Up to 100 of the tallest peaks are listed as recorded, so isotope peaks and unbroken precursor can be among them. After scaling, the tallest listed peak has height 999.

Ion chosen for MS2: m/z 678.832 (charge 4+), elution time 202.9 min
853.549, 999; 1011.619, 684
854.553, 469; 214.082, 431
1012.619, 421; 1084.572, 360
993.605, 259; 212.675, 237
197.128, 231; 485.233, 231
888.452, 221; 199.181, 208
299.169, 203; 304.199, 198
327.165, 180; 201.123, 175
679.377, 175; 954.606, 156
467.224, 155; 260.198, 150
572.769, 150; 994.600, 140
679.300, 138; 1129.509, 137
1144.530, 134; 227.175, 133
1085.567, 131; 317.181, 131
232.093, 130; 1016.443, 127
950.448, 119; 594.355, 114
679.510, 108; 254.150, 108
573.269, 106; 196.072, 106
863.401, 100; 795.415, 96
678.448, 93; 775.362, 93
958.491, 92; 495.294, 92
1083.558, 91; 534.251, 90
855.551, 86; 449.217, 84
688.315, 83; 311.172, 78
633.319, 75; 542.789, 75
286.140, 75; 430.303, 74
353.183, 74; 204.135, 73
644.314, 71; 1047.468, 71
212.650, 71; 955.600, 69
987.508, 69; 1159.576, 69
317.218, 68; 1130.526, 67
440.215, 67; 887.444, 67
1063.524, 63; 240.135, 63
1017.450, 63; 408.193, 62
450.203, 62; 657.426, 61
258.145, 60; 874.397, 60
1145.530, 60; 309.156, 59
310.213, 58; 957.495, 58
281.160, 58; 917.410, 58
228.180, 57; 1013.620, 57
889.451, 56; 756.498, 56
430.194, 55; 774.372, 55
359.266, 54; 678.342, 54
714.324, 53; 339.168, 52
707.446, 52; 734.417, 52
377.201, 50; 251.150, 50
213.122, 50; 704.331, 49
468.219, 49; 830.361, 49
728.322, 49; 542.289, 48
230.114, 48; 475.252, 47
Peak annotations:
- y2, 204.135
- y5, 534.251
- y6, 633.319
- y8, 863.401
- b2, 251.150
- b5++, 327.165
- b9, 1159.576
- b10++, 644.314
- y4-NH3, 430.194
- y13-H2O++, 704.331
Plausible peptides:
* IHHHQTLYEQVTQAYTEVSQDGK	90%
Calculated mass: 2711.2940 Da
Matched intensity: 7%
Bond coverage: 8 of 22
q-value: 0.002
Source protein: Kalirin (KALRN, A0A2R8MKJ4)
Protein positions: 454-476
Taxon: Callithrix jacchus
Measured neutral mass: 2711.299 Da
Termini: one end was not made by the enzyme
Order not fixed by the main ion series: I1-H2, H3-Q5, T6-E9, V11-Y15, T16-E17, S19-D21, G22-K23

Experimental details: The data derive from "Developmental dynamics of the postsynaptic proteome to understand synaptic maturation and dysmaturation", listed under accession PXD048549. The study's record names Callithrix jacchus and Mus musculus. Postsynaptic density purified by differential and sucrose gradient centrifugation; reduction, carboxymethylation, desalting, trypsin digestion; nano-LC C18 250 min gradient on Q Exactive HF-X, positive mode, top-10 data-dependent acquisition, label-free quantification. The proteins were cleaved with trypsin. Acquisition: HCD on Q Exactive HF-X.